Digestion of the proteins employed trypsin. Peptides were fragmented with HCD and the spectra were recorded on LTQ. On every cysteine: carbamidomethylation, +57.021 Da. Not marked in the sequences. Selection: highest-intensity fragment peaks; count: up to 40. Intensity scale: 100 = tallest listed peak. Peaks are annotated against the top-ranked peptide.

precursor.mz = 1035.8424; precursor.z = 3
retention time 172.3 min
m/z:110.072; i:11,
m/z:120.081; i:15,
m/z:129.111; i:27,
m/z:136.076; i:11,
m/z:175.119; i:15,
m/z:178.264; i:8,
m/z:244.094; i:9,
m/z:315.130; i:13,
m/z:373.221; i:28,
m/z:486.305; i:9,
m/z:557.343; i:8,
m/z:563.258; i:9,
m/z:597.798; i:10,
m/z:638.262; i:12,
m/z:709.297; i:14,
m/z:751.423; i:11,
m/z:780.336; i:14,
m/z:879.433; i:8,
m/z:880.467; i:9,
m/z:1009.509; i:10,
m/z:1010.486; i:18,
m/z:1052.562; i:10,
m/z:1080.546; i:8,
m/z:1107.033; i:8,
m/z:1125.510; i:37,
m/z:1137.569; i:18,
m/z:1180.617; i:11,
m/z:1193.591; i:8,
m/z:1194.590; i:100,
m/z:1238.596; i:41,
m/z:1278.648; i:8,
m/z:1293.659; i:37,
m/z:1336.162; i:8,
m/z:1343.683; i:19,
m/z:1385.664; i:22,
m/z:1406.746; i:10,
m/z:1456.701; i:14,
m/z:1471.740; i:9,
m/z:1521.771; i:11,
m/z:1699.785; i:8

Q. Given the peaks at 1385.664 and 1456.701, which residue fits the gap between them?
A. The difference is 71.037, which corresponds to alanine (A), residue mass 71.037.

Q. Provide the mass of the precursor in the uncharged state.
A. 3104.505 Da, where the mass equals 3 times (m/z − 1.00728).

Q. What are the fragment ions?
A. y1 +R 175.119 | y3 +PT 373.221 | y4 +L 486.305 | y5 +A 557.343 | y7 +GH 751.423 | y8 +E 880.467 | y9 +E 1009.509 | y10 +A 1080.546 | y11 +G 1137.569 | y12 +G 1194.590 | y12²⁺ 597.798 | y13 +V 1293.659 | y14 +L 1406.746 | y15 +D 1521.771 | b11 1125.510 | b11²⁺ 563.258 | b12 +L 1238.596 | b13 +F 1385.664 | b14 +A 1456.701 | b16 +QD 1699.785 | int. QD 244.094 | int. AQD 315.130 | Imm-H 110.072 | Imm-F 120.081

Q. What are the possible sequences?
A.
- DDMLAHAAGKDLFAQDLVGGAEEGHALPTR (0.99)

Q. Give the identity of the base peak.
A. That's y12 at m/z 1194.590, in other words the last 12 residues (GGAEEGHALPTR), charge 1+.